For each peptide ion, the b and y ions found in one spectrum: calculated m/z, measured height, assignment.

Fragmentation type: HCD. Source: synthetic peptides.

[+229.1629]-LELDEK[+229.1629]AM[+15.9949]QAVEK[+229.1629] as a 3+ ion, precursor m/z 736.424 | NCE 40
343.254	0.53 (b1)
376.276	0.93 (y1)
472.297	0.72 (b2)
505.318	0.60 (y2)
585.381	0.23 (b3)
593.858	0.32 (b6++)
604.387	0.42 (y3)
629.376	0.33 (b7++)
675.424	0.46 (y4)
700.408	1.00 (b4)
754.431	0.04 (y9++)
766.923	0.04 (b9++)
803.482	0.26 (y5)
811.945	0.02 (y10++)
829.450	0.35 (b5)
916.497	0.07 (b12++)
1186.708	0.09 (b6)
1257.745	0.05 (b7)
1404.781	0.02 (b8)
1831.988	0.12 (b12)

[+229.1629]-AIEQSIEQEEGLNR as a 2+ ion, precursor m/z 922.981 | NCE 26
175.119	0.40 (y1)
289.162	0.10 (y2)
301.207	0.95 (b1)
402.246	0.04 (y3)
414.291	0.76 (b2)
459.267	1.00 (y4)
543.334	0.82 (b3)
588.310	0.52 (y5)
671.393	0.50 (b4)
717.353	0.16 (y6)
758.425	0.36 (b5)
845.411	0.57 (y7)
871.509	0.48 (b6)
974.454	0.42 (y8)
1000.551	0.62 (b7)
1087.538	0.21 (y9)
1128.610	0.21 (b8)
1174.570	0.42 (y10)
1257.652	0.39 (b9)
1302.628	0.45 (y11)
1386.695	0.45 (b10)
1431.671	0.49 (y12)
1443.716	0.12 (b11)
1544.755	0.37 (y13)
1556.801	0.13 (b12)
1670.844	0.14 (b13)

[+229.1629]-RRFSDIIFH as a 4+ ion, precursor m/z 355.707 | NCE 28
156.077	0.53 (y1)
181.462	0.02 (b2+++)
259.496	0.03 (b4+++)
271.690	0.01 (b2++)
297.838	0.97 (b5+++)
303.145	0.22 (y2)
335.533	0.07 (b6+++)
373.228	0.02 (b7+++)
388.740	0.03 (b4++)
416.229	0.08 (y3)
422.250	0.02 (b8+++)
446.254	1.00 (b5++)
502.796	0.44 (b6++)
529.313	0.05 (y4)
559.338	0.27 (b7++)

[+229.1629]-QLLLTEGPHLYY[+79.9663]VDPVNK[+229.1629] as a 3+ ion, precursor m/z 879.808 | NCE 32
343.724	0.02 (y4++)
358.229	0.07 (b1)
376.276	0.24 (y1)
471.313	0.08 (b2)
490.319	0.17 (y2)
584.397	0.09 (b3)
589.387	0.03 (y3)
609.856	0.82 (b9++)
666.398	0.41 (b10++)
686.440	1.00 (y4)
697.481	0.10 (b4)
747.930	0.27 (b11++)
778.889	0.04 (y10++)
798.529	0.07 (b5)
801.467	0.27 (y5)
827.416	0.07 (y11++)
855.926	0.17 (y12++)
869.444	0.31 (b12++)
900.535	0.15 (y6)
918.979	0.13 (b13++)
927.571	0.14 (b6)
976.492	0.52 (b14++)
984.593	0.15 (b7)
1027.514	0.03 (y15++)
1074.553	0.03 (b16++)
1143.565	0.09 (y7)
1218.704	0.03 (b9)
1306.628	0.13 (y8)
1419.712	0.04 (y9)

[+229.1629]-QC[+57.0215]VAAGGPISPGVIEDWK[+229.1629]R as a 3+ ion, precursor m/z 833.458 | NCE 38
175.119	0.31 (y1)
358.229	0.35 (b1)
359.732	0.59 (y3++)
417.245	0.12 (y4++)
481.766	0.03 (y5++)
518.259	0.37 (b2)
538.309	0.06 (y6++)
616.353	0.04 (y8++)
617.328	0.35 (b3)
664.880	0.54 (y9++)
688.365	0.48 (b4)
708.396	0.22 (y10++)
718.456	0.36 (y3)
759.402	0.32 (b5)
813.464	0.12 (y12++)
816.424	0.30 (b6)
841.975	0.06 (y13++)
870.486	0.09 (y14++)
873.445	1.00 (b7)
906.004	0.07 (y15++)
941.523	0.09 (y16++)
962.526	0.08 (y5)
991.057	0.03 (y17++)
1071.072	0.06 (y18++)
1075.610	0.13 (y6)
1083.582	0.14 (b9)
1162.627	0.02 (b18++)
1170.614	0.18 (b10)
1231.700	0.07 (y8)
1328.752	0.32 (y9)
1415.784	0.13 (y10)

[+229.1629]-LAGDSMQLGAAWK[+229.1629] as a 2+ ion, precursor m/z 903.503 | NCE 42
343.254	1.00 (b1)
376.276	0.86 (y1)
414.291	0.42 (b2)
471.313	0.14 (b3)
562.355	0.54 (y2)
586.340	0.98 (b4)
633.392	0.31 (y3)
673.372	0.46 (b5)
704.429	0.12 (y4)
761.451	0.24 (y5)
804.412	0.26 (b6)
874.535	0.12 (y6)
932.471	0.37 (b7)
1002.593	0.03 (y7)
1045.555	0.11 (b8)
1102.576	0.17 (b9)
1133.634	0.02 (y8)
1173.614	0.09 (b10)
1220.666	0.04 (y9)
1244.651	0.05 (b11)
1463.751	0.01 (y12)

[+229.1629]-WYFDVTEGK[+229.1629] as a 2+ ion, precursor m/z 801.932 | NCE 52
376.276	0.17 (y1)
416.250	1.00 (b1)
433.297	0.31 (y2)
562.340	0.10 (y3)
579.313	0.26 (b2)
663.387	0.08 (y4)
726.381	0.07 (b3)
762.456	0.02 (y5)
841.408	0.30 (b4)

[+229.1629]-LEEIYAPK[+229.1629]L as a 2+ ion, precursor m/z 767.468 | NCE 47
343.254	0.43 (b1)
472.297	0.55 (b2)
489.360	0.10 (y2)
586.413	0.50 (y3)
601.339	1.00 (b3)
657.450	0.13 (y4)
714.424	0.36 (b4)
820.513	0.03 (y5)
877.487	0.17 (b5)
948.524	0.04 (b6)

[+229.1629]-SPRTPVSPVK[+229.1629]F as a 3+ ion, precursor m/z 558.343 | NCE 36
166.086	0.06 (y1)
285.682	0.30 (b3++)
317.202	0.21 (b1)
336.206	0.10 (b4++)
360.236	0.11 (y4++)
403.752	0.05 (y5++)
434.266	0.07 (b6++)
477.782	0.21 (b7++)
523.344	0.64 (y2)
526.309	0.08 (b8++)
552.337	0.41 (y8++)
570.356	0.04 (b3)
575.843	0.15 (b9++)
622.413	0.25 (y3)
678.914	0.26 (y10++)
719.465	1.00 (y4)
806.497	0.72 (y5)
867.525	0.08 (b6)
905.566	0.09 (y6)
954.557	0.11 (b7)
1002.619	0.33 (y7)
1103.666	0.08 (y8)
1150.678	0.12 (b9)

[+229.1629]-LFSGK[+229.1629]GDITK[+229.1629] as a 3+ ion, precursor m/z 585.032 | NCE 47
343.254	1.00 (b1)
376.276	0.68 (y1)
477.323	0.53 (y2)
490.323	0.40 (b2)
496.321	0.03 (b5++)
560.361	0.05 (y6++)
577.355	0.19 (b3)
582.345	0.59 (b7++)
588.871	0.07 (y7++)
590.407	0.55 (y3)
632.387	0.10 (y8++)
634.376	0.11 (b4)
705.434	0.08 (y4)
705.922	0.11 (y9++)
762.456	0.31 (y5)

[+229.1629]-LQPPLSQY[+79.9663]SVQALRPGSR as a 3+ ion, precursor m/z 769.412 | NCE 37
175.119	0.16 (y1)
262.151	0.02 (y2)
286.667	0.10 (y5++)
319.172	0.02 (y3)
343.209	0.08 (y6++)
343.254	0.49 (b1)
378.727	0.15 (y7++)
416.225	0.51 (y4)
442.757	0.14 (y8++)
471.313	1.00 (b2)
492.291	0.05 (y9++)
535.807	0.09 (y10++)
568.366	0.05 (b3)
572.326	0.04 (y5)
657.322	0.02 (y11++)
685.410	0.02 (y6)
721.351	0.01 (y12++)
764.867	0.07 (y13++)
778.502	0.18 (b5)
865.534	0.08 (b6)
884.506	0.03 (y8)
918.462	0.28 (y16++)
946.006	0.06 (b14++)
993.593	0.05 (b7)
1066.559	0.02 (b17++)
1070.607	0.01 (y10)
1236.623	0.01 (b8)
1313.636	0.02 (y11)
1323.655	0.02 (b9)
1528.727	0.01 (y13)

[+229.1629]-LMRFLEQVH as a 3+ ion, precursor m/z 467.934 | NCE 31
156.077	0.78 (y1)
255.145	0.04 (y2)
315.702	0.07 (b3++)
343.254	0.03 (b1)
445.778	0.03 (b5++)
474.295	0.01 (b2)
510.299	0.25 (b6++)
512.246	0.03 (y4)
574.328	1.00 (b7++)
623.863	0.45 (b8++)
1019.591	0.03 (b6)
1147.650	0.07 (b7)

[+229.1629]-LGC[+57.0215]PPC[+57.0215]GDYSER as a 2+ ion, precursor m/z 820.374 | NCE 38
175.119	0.55 (y1)
304.162	0.06 (y2)
343.254	0.40 (b1)
391.194	0.08 (y3)
400.276	0.36 (b2)
492.198	0.06 (y8++)
540.724	0.11 (y9++)
554.257	1.00 (y4)
560.306	0.89 (b3)
657.359	0.05 (b4)
669.284	0.03 (y5)
726.305	0.07 (y6)
886.336	0.04 (y7)
914.443	0.05 (b6)
971.464	0.04 (b7)
983.389	0.14 (y8)
1080.442	0.41 (y9)
1086.491	0.26 (b8)
1240.472	0.05 (y10)
1249.554	0.03 (b9)
1297.494	0.20 (y11)
1336.586	0.02 (b10)
1465.629	0.03 (b11)

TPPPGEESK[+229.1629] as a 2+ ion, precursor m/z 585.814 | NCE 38
199.108	0.24 (b2)
296.160	0.08 (b3)
376.276	0.09 (y1)
438.237	0.40 (y6++)
463.308	0.14 (y2)
486.764	1.00 (y7++)
535.290	0.26 (y8++)
592.350	0.14 (y3)
721.393	0.07 (y4)
778.414	0.19 (y5)
875.467	0.39 (y6)
972.520	0.44 (y7)